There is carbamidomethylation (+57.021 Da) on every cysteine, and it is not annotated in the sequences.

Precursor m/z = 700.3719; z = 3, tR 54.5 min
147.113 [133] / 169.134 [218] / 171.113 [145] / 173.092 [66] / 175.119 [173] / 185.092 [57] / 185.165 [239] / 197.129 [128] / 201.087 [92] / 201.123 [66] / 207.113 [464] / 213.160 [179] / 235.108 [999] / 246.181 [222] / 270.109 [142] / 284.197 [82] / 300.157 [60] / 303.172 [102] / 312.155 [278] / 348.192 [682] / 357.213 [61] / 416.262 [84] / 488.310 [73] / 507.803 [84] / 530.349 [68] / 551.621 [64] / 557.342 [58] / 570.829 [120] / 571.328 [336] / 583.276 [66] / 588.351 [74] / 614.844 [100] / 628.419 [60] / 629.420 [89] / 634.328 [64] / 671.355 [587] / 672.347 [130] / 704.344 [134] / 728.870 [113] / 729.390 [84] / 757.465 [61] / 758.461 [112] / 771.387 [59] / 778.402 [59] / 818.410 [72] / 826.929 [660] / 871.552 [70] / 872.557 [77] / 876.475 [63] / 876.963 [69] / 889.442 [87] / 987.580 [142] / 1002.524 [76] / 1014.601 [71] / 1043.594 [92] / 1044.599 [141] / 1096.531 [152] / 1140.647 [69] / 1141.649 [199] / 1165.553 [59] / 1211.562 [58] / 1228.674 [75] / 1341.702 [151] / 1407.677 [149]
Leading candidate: AYLVPVDPDDARDAILEVK (confident)
Mods: none | Elemental formula: C94H151N23O31 | Mass error: -0.4 ppm | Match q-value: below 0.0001 | From protein: Peptide chain release factor 1 (prfA, Q0RDA0) | Protein positions: 97-115 | Organism: Frankia alni | Residues the ladder does not order: A1-Y2, P8-D10, A11-I15, L16-E17
Identified fragments:
m/z 147.113: y1
m/z 246.181: y2
m/z 488.310: y4
m/z 1014.601: y9
m/z 507.803: y9++
m/z 1341.702: y12
m/z 671.355: y12++
m/z 728.870: y13++
m/z 778.402: y14++
m/z 826.929: y15++
m/z 235.108: b2
m/z 348.192: b3
m/z 357.213: y3-H2O
m/z 818.410: y15-NH3++
m/z 207.113: a2
m/z 169.134: int. VP-CO
m/z 185.165: int. LV-CO
m/z 197.129: int. VP
m/z 213.160: int. LV
m/z 300.157: int. DAI
m/z 312.155: int. PVD

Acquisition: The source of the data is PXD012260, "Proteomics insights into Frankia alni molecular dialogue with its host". The origin of the sample is Frankia alni ACN14a. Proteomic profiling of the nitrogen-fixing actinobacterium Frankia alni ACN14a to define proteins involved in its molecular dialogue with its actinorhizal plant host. Sample conditions: strain: ACN14a. The proteins had been digested by trypsin. Which instrument? Q Exactive.